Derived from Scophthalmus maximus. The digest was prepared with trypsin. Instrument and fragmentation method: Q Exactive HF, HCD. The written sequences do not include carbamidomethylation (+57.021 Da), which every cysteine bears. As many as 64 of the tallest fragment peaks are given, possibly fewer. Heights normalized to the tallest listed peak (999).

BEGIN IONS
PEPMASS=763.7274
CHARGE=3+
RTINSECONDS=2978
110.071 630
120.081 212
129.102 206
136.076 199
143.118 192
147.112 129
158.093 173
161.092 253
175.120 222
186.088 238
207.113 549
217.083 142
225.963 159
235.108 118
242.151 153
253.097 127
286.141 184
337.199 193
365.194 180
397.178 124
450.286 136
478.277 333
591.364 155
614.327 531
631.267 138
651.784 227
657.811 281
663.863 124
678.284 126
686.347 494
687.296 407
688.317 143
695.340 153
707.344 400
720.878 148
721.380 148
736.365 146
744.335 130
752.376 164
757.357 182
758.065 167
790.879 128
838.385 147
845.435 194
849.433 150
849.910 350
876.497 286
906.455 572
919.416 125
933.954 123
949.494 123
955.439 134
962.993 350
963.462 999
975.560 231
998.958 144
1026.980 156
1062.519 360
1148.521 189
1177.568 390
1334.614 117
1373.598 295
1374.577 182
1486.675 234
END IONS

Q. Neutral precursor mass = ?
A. Neutral mass: 2288.160 Da; formula: (m/z − 1.00728) × 3.

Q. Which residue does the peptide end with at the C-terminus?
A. Arginine [R].

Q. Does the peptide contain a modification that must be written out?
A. No reportable modification.

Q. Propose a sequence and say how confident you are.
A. GLGHLLGIDVHDVGGYPEGVER
Certainty: near certain

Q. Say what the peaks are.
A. {"110.071": "immonium H", "136.076": "immonium Y", "143.118": "a2", "158.093": "y1-NH3", "175.120": "y1", "286.141": "y5-H2O++", "337.199": "a4", "365.194": "b4", "450.286": "a5", "478.277": "b5", "591.364": "b6", "614.327": "b12++", "657.811": "y12++", "663.863": "b13++", "686.347": "y6", "707.344": "y13++", "720.878": "b15++", "721.380": "b15++ M+1", "758.065": "prec-NH3+++", "849.910": "y16++", "876.497": "b9", "906.455": "y17++", "962.993": "y18++", "963.462": "y9", "975.560": "b10", "1062.519": "y10", "1177.568": "y11"}

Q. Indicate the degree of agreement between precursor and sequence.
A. From the calculated m/z, 763.7256, an error of +2.4 ppm follows.

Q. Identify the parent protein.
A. Xaa-Pro dipeptidase (PEPD, A0A8D3D2S6), residues 693 to 714; it is shared, with other genes numbering 1.